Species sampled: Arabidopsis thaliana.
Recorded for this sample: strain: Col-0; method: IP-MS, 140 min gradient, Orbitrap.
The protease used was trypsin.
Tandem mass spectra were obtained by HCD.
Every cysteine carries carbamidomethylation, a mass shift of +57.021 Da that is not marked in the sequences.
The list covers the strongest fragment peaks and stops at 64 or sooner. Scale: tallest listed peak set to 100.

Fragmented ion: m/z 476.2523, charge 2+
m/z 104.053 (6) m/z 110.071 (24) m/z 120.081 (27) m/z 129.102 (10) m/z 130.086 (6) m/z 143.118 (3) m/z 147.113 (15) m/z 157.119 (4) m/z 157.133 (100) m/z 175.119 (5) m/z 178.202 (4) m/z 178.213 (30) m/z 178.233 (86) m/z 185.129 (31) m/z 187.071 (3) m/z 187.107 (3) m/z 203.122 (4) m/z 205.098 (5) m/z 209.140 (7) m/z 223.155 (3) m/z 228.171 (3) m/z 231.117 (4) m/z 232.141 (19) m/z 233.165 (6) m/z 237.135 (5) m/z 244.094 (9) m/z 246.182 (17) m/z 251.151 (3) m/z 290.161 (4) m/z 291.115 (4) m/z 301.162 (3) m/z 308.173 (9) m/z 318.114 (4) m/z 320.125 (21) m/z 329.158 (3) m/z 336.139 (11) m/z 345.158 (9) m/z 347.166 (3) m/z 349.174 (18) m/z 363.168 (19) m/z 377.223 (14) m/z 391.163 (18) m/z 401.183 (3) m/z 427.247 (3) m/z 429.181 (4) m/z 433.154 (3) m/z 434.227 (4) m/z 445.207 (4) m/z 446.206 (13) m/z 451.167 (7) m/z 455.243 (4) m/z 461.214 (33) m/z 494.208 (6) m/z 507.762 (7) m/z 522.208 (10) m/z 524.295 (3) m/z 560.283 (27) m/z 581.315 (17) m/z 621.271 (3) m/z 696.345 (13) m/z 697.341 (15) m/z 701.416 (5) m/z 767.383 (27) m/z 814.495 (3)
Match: ALADGFMVK
Confidence: 99%
Other possibilities: none found
Modifications: none | Formula: C43H70N10O12S | Calculated monoisotopic mass: 950.4895 Da | Precursor mass error: +0.5 ppm | Backbone bonds with an ion: 7 of 8 | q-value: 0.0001 | Observed mass: 950.490 Da | Order not fixed by the main ion series: A1-L2
Fragment ions: 147.113 [y1 +K]; 246.182 [y2 +V]; 377.223 [y3 +M]; 524.295 [y4 +F]; 581.315 [y5 +G]; 696.345 [y6 +D]; 767.383 [y7 +A]; 185.129 [b2 +AL]; 129.102 [y1-H2O]; 130.086 [y1-NH3]; 157.133 [a2]; 228.171 [a3]; 244.094 [internal ADG]; 320.125 [internal DGF]; 336.139 [internal GFM]; 391.163 [internal ADGF]; 451.167 [internal DGFM]; 104.053 [imm M]; 120.081 [imm F]